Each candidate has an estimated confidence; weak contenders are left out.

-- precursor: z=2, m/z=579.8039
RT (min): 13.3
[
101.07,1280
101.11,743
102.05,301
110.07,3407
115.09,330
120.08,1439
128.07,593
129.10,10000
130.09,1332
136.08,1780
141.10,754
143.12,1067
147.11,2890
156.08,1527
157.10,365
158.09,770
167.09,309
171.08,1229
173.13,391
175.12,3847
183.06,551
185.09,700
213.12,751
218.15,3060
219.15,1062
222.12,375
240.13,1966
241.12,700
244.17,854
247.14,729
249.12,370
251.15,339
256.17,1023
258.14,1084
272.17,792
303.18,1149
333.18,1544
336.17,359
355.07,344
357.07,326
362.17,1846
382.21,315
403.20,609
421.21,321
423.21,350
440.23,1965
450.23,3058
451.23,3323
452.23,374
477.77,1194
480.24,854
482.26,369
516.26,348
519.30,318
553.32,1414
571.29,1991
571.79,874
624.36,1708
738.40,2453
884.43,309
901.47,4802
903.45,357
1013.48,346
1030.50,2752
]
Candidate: KEYNALHQR 0.99
Molecular formula: C50H79N17O15
Theoretical neutral mass: 1157.5942 Da
Error: -0.8 ppm
Explained intensity: 47%
Backbone bonds with an ion: 8 of 8
Neutral mass: 1157.593 Da
Order not shown by the fragments: none
Interpreted peaks:
y1 175.12
y2 303.18
y3 440.23
y4 553.32
y5 624.36
y6 738.40
y7 901.47
y7++ 451.23
y8 1030.50
b2 258.14
b3 421.21
y1-NH3 158.09
y3-NH3 423.21
y7-NH3 884.43
y8-NH3 1013.48
b2-H2O 240.13
b2-NH3 241.12
b3-H2O 403.20
a1 101.11
precursor-NH3++ 571.29
internal-LH 251.15
Imm-Q 101.07
Imm-E 102.05
Imm-H 110.07
Imm-Y 136.08

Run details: The sample was obtained from Homo sapiens. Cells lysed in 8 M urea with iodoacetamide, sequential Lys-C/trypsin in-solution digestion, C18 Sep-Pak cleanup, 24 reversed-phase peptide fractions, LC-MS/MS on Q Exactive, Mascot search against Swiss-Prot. Recorded for this sample: run type: fraction series; strain: MHCC97H; material: cells; health: hepatocellular carcinoma; method: Q Exactive, data-dependent LC-MS/MS. Fragmentation mode: HCD.